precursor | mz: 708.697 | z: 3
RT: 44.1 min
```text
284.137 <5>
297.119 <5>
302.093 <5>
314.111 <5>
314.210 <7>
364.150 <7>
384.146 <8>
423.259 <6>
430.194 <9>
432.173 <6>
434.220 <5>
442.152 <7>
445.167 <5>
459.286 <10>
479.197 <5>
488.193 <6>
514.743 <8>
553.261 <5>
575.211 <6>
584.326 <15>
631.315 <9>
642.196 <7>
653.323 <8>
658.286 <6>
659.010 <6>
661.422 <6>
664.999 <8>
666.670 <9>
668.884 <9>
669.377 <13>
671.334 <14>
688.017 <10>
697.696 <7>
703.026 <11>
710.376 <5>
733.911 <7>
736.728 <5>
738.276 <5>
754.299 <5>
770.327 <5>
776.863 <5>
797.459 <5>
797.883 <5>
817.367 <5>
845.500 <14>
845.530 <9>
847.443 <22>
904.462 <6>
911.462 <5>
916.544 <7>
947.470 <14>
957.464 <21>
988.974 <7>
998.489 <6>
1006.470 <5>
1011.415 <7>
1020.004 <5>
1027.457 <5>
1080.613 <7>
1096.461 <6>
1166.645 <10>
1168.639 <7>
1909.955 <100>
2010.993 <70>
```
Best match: ITSENNEAVSYASVSIKSPK
Confidence: 0.90
Next best: none found
Modifications: none; Calculated monoisotopic mass: 2123.0746 Da; Matched intensity: 44%; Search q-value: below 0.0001; Species: Flavobacterium johnsoniae; Measured neutral mass: 2123.069 Da; Stretches of unproven order: S3-E4, N5-E7, A8-V9, S10-Y11, S13-I16, K17-K20
Peak identities:
| m/z | ion |
|---|---|
| 423.259 | y8++ |
| 432.173 | internal-TSEN |
| 445.167 | internal-SENN |
| 459.286 | y4 |
| 668.884 | y13++ |
| 703.026 | precursor-NH3+++ |
| 770.327 | b7-H2O |
| 845.500 | y8 |
| 847.443 | y16++ |
| 916.544 | y9 |
| 1027.457 | b10-H2O |
| 1166.645 | y11 |
| 1909.955 | y18 |
| 2010.993 | y19 |

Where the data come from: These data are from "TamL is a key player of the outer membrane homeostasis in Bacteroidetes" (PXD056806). The biological source of the sample is Flavobacterium johnsoniae. Recorded for this sample: medium: CYE medium. Digestion of the proteins employed trypsin. The spectra were recorded on timsTOF Pro.